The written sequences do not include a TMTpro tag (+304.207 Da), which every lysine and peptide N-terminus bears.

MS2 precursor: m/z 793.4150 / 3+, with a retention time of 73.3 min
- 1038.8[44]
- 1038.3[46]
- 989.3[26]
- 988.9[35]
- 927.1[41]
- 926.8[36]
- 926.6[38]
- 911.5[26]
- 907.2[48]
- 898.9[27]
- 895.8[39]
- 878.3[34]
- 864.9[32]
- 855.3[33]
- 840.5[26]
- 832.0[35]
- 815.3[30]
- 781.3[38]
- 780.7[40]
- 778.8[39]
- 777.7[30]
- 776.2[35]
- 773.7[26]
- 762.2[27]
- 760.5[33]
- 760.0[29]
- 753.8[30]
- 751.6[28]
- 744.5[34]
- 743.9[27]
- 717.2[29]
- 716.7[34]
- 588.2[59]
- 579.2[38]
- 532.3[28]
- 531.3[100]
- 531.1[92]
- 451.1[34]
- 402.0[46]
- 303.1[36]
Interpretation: IIPGGIYDADLNDEWVQR (prob. 90%)
Modified residues: only the fixed ones; Chemical formula: C101[13C]7H165N25[15N]2O33; Calculated mass: 2377.2239 Da; Error: -0.3 ppm; Matched intensity: 40%; Bond coverage: 8 of 17; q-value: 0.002; Organism: Homo sapiens; Precursor neutral mass: 2377.223 Da
Assigned peaks: 303.1 = y2+, 402.0 = y3+, 531.3 = b2+, 532.3 = b2+ isotope, 588.2 = y4+, 716.7 = b11++, 717.2 = y5+, 753.8 = y12-NH3++ or y12-H2O++, 762.2 = y12++, 773.7 = b12++, 832.0 = y6+, 855.3 = b6+, 895.8 = b14++, 988.9 = b15++, 1038.3 = b16++

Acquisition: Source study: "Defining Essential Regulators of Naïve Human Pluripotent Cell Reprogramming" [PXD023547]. Organism: Homo sapiens. Sample details: material: pluripotent stem cell chromatin; extract: anti-PCGF3+5 chromatin immunoprecipitation (RIME). The proteins underwent trypsin digestion. The mass spectrometer used was Orbitrap Fusion Lumos, with CID as the fragmentation method. Fragment tolerance: 0.5 m/z.